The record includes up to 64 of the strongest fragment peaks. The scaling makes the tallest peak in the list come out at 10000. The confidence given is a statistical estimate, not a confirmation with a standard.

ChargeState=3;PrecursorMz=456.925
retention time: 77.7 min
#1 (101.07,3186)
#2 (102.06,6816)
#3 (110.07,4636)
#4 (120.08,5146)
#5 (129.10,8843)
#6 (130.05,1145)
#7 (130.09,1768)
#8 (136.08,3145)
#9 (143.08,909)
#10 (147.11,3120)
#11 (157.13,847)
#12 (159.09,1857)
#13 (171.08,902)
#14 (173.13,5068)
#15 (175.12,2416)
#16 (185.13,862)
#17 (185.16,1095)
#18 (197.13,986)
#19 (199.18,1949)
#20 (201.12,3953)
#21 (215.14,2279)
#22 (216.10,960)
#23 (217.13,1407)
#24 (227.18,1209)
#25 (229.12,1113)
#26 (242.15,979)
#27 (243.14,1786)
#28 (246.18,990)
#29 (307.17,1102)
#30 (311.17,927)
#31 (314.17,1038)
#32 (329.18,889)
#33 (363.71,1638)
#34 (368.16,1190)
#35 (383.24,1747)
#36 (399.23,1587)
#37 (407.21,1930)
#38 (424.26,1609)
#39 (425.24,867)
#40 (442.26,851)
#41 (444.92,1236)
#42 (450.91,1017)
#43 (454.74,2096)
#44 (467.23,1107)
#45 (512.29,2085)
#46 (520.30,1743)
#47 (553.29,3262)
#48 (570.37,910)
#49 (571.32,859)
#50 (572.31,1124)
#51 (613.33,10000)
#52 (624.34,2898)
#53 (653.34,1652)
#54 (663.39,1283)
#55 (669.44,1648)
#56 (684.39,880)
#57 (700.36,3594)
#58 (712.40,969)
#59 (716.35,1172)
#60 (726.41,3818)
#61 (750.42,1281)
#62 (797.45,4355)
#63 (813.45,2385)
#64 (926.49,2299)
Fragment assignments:
- 613.33: y5
- 129.10: y1-H2O
- 102.06: immonium E
- 173.13: int(SL-CO)
- 110.07: immonium H
- 797.45: y7
- 201.12: int(SL)
- 726.41: y6
- 553.29: b5-H2O
- 101.07: a1
- 147.11: y1
- 624.34: b6-H2O
- 926.49: y8
- 215.14: int(LT)
- 454.74: y8-H2O(2+)
- 512.29: y4
- 199.18: int(LL-CO)
- 243.14: int(LE)
- 130.09: y1-NH3
- 383.24: y3
- 520.30: y9(2+)
- 363.71: y6(2+)
- 424.26: b4-H2O
- 399.23: y7(2+)
- 227.18: int(LL)
- 368.16: int(TEH)
- 467.23: int(TEHV)
- 307.17: y5(2+)
- 314.17: int(LEA)
- 450.91: prec-NH3(3+)
- 246.18: y2
- 197.13: int(LT-H2O)
- 216.10: b2
- 311.17: b3-H2O
- 329.18: b3
- 425.24: b4-NH3
- 185.13: int(AL)
- 571.32: b5
- 442.26: b4
- 157.13: int(AL-CO)
Plausible peptides: {"QSLLEALTEHVK with an M+1 precursor": "very likely, 90%"}
Matched intensity: 71%; Bonds covered: 10 of 11; Neutral mass: 1367.753 Da (M+1 peak); Residues the ladder does not order: Q1-S2

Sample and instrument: Experimental condition: material: tempeh; extract: SDS lysate, S-Trap tryptic peptides. For digestion, trypsin was used. Fragment spectra were generated by HCD and measured on Orbitrap Exploris 480.